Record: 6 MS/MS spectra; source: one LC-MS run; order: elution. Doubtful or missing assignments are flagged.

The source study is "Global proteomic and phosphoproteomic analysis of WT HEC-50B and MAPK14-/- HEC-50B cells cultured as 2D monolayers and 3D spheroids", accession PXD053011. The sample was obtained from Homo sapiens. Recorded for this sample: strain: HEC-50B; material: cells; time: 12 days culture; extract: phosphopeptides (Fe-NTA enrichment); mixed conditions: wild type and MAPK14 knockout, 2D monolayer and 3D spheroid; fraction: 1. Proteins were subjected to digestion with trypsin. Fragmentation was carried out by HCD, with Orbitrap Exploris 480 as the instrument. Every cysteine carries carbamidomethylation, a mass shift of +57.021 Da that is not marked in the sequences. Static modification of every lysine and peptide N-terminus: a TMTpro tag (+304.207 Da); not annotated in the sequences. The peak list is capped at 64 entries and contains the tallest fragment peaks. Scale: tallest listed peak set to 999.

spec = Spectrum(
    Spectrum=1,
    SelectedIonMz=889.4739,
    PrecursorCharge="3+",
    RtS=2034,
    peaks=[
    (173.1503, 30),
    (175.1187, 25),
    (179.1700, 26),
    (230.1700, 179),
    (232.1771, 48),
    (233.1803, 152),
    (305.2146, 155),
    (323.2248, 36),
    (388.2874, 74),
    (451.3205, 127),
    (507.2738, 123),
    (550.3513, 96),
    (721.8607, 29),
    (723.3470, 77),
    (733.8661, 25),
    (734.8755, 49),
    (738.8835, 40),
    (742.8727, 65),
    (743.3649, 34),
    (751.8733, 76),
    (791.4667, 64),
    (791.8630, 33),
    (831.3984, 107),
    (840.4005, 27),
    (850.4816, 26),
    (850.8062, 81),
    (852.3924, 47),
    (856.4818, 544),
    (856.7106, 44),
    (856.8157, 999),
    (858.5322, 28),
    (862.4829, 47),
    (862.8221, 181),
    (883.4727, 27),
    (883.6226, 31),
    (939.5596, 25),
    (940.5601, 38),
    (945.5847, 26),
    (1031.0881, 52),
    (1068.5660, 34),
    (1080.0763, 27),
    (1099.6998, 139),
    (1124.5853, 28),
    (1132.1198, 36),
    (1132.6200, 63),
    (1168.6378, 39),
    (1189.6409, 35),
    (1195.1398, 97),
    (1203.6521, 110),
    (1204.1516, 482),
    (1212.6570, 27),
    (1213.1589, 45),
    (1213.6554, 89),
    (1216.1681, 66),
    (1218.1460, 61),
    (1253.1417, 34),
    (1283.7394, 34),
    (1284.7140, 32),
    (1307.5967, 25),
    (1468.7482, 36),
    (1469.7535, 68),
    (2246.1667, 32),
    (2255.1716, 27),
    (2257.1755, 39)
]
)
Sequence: SDSEEKS(ph)DSEKK with an M+1 precursor (99%)
Molecular formula: C85[13C]28H190N19[15N]8O42P; Theoretical neutral mass: 2664.4001 Da
What each peak is: {"prec-H3PO4(3+) M+1": 856.8157, "prec-H3PO4(3+)": 856.4818, "cleaved tag": 305.2146, "y(4)": 1099.6998, "y(1)": 451.3205, "b(2)": 507.2738, "y(4)(2+)": 550.3513, "b(4)": 723.3470, "b(8)-H3PO4 M+1": 1469.7535, "y(10)-H3PO4(2+)": 1031.0881, "b(8)-H3PO4(2+)": 734.8755, "b(5)": 852.3924, "b(8)-H3PO4": 1468.7482, "y(6)-H3PO4": 1283.7394, "y(2)": 883.6226, "y(7)-H3PO4(2+)": 858.5322, "y(10)(2+)": 1080.0763, "prec-NH3(3+)": 883.4727}

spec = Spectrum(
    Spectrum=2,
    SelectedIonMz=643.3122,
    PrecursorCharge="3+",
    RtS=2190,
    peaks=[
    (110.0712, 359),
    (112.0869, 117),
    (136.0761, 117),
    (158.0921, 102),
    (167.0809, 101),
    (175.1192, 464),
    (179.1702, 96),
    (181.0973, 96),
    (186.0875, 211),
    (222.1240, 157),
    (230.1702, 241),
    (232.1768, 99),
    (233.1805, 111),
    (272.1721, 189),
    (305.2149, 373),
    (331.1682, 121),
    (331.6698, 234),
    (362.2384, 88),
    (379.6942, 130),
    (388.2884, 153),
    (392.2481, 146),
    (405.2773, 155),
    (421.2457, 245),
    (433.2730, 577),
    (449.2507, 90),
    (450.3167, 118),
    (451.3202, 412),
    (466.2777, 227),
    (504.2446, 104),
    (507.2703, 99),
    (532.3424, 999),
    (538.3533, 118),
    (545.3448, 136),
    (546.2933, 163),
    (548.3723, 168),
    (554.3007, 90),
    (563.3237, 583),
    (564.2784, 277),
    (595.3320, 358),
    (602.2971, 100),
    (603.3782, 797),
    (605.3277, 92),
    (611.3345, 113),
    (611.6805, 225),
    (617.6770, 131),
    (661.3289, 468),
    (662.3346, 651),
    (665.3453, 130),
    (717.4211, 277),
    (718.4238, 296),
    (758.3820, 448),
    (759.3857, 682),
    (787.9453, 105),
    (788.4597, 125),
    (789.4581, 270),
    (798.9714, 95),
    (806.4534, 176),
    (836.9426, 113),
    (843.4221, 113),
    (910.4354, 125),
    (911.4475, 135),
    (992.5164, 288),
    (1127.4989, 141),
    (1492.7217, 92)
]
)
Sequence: GAVANANST(ph)PPPYER (65%); else GAVANANS(ph)TPPPYER (35%)
What each peak is, assuming the first: {"b(3)": 532.3424, "b(4)": 603.3782, "b(2)": 433.2730, "y(5)": 661.3289, "y(1)": 175.1192, "y(6)": 758.3820, "cleaved tag": 305.2149, "y(4)": 564.2784, "b(5)": 717.4211, "a(2)": 405.2773, "y(6)(2+)": 379.6942, "b(6)": 788.4597, "y(5)(2+)": 331.1682, "immonium R-NH3": 112.0869, "immonium Y": 136.0761, "y(1)-NH3": 158.0921, "b(1)": 362.2384}

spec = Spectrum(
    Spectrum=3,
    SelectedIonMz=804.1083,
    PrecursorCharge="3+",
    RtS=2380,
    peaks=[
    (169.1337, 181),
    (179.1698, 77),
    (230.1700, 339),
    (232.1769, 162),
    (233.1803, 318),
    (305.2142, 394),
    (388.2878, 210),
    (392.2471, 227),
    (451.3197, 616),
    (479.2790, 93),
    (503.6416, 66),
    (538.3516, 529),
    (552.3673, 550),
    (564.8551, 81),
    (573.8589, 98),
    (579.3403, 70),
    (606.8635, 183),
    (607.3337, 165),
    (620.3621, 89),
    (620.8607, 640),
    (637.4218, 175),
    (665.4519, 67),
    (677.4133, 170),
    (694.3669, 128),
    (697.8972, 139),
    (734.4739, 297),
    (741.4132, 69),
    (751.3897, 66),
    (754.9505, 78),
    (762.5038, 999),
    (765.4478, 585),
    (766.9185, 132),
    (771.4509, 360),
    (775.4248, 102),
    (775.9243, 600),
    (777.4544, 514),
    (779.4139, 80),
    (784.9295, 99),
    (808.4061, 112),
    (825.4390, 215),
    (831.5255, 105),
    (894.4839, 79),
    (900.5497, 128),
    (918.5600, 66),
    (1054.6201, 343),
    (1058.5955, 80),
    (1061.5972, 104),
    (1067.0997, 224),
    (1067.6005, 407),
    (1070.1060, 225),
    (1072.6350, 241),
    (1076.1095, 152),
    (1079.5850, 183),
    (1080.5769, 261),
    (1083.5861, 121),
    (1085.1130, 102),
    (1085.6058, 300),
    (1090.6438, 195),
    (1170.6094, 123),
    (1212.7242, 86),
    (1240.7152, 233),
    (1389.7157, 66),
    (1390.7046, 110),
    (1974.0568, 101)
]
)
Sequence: SSQSGGKPGSS(ph)PITK (98%)
Molecular formula: C82[13C]21H176N21[15N]6O35P; Theoretical neutral mass: 2409.3086 Da
What each peak is: {"y(4)": 762.5038, "b(7)(2+)": 620.8607, "y(1)": 451.3197, "b(11)-H3PO4(2+)": 775.9243, "y(2)": 552.3673, "cleaved tag": 305.2142, "prec-H3PO4(3+)": 771.4509, "y(8)-H3PO4": 1072.6350, "b(7)": 1240.7152, "b(1)": 392.2471, "b(3)": 607.3337, "b(9)(2+)": 697.8972, "b(4)": 694.3669, "y(8)": 1170.6094, "b(6)": 808.4061, "y(5)-H3PO4": 831.5255, "b(2)": 479.2790, "a(7)": 1212.7242, "a(3)": 579.3403, "b(10)(2+)": 741.4132, "y(3)": 665.4519, "b(5)": 751.3897, "y(6)-H3PO4": 918.5600}

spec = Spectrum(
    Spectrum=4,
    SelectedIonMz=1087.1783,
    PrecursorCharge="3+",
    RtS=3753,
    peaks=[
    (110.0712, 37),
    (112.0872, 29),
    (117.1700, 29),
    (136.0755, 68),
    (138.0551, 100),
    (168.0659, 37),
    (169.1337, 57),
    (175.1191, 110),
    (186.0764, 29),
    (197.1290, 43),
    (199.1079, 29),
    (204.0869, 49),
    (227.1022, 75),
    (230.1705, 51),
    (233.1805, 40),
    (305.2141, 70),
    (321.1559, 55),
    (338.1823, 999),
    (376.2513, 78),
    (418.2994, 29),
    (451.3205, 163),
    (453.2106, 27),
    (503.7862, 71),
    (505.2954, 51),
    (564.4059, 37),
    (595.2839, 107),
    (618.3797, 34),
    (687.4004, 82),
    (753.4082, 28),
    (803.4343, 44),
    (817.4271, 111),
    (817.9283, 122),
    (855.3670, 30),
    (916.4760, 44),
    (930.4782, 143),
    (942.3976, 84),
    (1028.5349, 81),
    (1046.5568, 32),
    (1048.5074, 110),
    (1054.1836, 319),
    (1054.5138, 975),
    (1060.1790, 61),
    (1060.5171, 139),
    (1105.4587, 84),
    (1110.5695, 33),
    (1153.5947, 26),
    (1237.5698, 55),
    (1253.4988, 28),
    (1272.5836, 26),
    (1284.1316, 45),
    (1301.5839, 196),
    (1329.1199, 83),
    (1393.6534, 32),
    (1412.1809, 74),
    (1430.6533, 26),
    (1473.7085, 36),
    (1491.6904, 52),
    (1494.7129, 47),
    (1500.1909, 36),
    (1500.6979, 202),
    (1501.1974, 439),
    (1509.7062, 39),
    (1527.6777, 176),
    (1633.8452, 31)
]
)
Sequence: AELS(ph)YRGPVSGTEPEPVYSMEAADYR with an M+1 precursor (98%)
Molecular formula: C133[13C]7H214N33[15N]2O50PS; Theoretical neutral mass: 3257.4913 Da
What each peak is: {"y(2)": 338.1823, "prec-H3PO4(3+) M+1": 1054.5138, "prec-H3PO4(3+)": 1054.1836, "y(11)": 1301.5839, "y(13)": 1527.6777, "b(15)-H3PO4(2+)": 930.4782, "b(13)-H3PO4(2+) M+1": 817.9283, "b(13)-H3PO4(2+)": 817.4271, "y(1)": 175.1191, "y(5)": 595.2839, "y(9)": 1105.4587, "y(8)": 942.3976, "b(4)-H3PO4": 687.4004, "b(17)-H3PO4(2+)": 1028.5349, "b(1)": 376.2513, "int. EP": 227.1022, "b(24)-H3PO4(2+)": 1412.1809, "b(6)-H3PO4(2+)": 503.7862, "cleaved tag": 305.2141, "immonium Y": 136.0755, "int. PV-CO": 169.1337, "y(2)-NH3": 321.1559, "y(22)(2+)": 1237.5698, "b(2)": 505.2954, "int. PV": 197.1290, "b(3)": 618.3797, "b(13)-H3PO4": 1633.8452, "y(7)": 855.3670, "int. EP-CO": 199.1079, "immonium R-NH3": 112.0872, "y(3)": 453.2106, "b(19)-H3PO4(2+)": 1153.5947}

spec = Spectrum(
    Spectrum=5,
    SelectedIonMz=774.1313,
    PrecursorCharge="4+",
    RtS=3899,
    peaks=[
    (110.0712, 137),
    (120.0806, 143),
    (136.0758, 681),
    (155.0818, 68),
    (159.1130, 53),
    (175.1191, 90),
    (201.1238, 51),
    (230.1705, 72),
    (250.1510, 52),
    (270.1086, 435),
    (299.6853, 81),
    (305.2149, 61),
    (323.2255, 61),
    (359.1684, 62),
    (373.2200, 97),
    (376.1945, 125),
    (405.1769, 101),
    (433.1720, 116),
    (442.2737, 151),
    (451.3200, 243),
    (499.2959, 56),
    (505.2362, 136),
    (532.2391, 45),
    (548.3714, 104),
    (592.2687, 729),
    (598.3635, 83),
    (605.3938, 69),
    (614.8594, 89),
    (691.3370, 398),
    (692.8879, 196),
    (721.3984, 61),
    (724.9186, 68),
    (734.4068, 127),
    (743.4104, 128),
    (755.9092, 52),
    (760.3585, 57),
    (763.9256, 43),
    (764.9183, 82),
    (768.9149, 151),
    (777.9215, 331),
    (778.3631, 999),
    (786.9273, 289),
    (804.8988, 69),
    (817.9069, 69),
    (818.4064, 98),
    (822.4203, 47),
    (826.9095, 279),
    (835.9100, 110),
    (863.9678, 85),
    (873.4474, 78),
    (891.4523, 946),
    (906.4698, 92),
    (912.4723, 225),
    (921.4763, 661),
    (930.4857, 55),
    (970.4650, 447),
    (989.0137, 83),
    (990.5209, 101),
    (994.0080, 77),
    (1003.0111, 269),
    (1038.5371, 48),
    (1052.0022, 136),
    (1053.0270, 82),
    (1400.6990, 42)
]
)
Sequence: HGVFLVRDSS(ph)TSPGDYVLSVSENSR with an M+1 precursor (55%); else HGVFLVRDS(ph)STSPGDYVLSVSENSR with an M+1 precursor (40%)
What each peak is, assuming the first: {"y(7)": 778.3631, "y(8)": 891.4523, "y(5)": 592.2687, "immonium Y": 136.0758, "b(15)-H3PO4(2+)": 921.4763, "b(15)(2+)": 970.4650, "int. PGD": 270.1086, "y(6)": 691.3370, "b(12)-H3PO4(2+)": 786.9273, "b(12)-H2O(2+)": 826.9095, "b(16)-H3PO4(2+)": 1003.0111, "b(10)-H3PO4(2+)": 692.8879, "b(1)": 442.2737, "immonium F": 120.0806, "immonium H": 110.0712, "b(16)(2+)": 1052.0022, "y(4)": 505.2362, "b(11)-H3PO4(2+)": 743.4104, "y(3)": 376.1945, "int. PGDY": 433.1720, "b(12)(2+)": 835.9100, "y(9)": 990.5209, "b(4)(2+)": 373.2200, "y(1)": 175.1191, "b(8)(2+)": 614.8594, "b(14)-H3PO4(2+)": 863.9678, "b(3)": 598.3635, "b(3)(2+)": 299.6853, "y(8)-H2O": 873.4474, "int. PG": 155.0818, "y(3)-NH3": 359.1684, "cleaved tag": 305.2149, "y(7)-H2O": 760.3585, "b(2)": 499.2959, "b(2)(2+)": 250.1510, "int. LS": 201.1238, "int. PGDYV": 532.2391}

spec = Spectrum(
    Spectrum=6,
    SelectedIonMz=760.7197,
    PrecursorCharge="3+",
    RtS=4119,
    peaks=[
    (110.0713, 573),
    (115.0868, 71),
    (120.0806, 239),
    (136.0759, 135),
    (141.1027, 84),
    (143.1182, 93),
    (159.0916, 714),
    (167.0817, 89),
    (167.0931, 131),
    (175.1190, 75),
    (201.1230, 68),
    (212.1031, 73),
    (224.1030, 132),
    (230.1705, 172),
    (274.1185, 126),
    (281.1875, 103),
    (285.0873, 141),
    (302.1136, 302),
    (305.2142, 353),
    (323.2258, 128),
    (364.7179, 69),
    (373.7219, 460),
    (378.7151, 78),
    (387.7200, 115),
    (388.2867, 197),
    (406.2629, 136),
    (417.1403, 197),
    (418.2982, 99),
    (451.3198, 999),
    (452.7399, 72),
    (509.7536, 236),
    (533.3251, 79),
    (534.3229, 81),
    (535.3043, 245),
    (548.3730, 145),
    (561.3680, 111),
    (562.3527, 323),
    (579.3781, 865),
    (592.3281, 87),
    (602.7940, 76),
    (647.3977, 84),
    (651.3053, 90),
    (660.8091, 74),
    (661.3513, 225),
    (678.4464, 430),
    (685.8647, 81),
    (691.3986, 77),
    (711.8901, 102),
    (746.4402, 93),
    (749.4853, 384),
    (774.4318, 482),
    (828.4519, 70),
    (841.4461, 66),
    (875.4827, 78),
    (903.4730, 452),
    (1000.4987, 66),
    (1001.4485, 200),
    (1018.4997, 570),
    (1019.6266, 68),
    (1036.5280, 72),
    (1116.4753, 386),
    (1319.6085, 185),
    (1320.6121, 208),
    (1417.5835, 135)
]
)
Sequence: TEGS(ph)LEDWDIAVQK with an M+1 precursor (99%)
Molecular formula: C85[13C]14H158N19[15N]4O35P; Theoretical neutral mass: 2278.1379 Da
What each peak is: {"y(1)": 451.3198, "y(2)": 579.3781, "immonium W": 159.0916, "b(7)-H3PO4": 1018.4997, "b(5)-H3PO4": 774.4318, "b(6)-H3PO4": 903.4730, "y(3)": 678.4464, "b(7)": 1116.4753, "y(4)": 749.4853, "cleaved tag": 305.2142, "y(2)-NH3": 562.3527, "int. DW": 302.1136, "b(2)": 535.3043, "b(4)-H3PO4": 661.3513, "b(9)-H3PO4 M+1": 1320.6121, "b(6)": 1001.4485, "int. DWD": 417.1403, "b(9)-H3PO4": 1319.6085, "b(1)": 406.2629, "b(9)": 1417.5835, "int. DW-CO": 274.1185, "y(2)-H2O": 561.3680, "b(3)": 592.3281}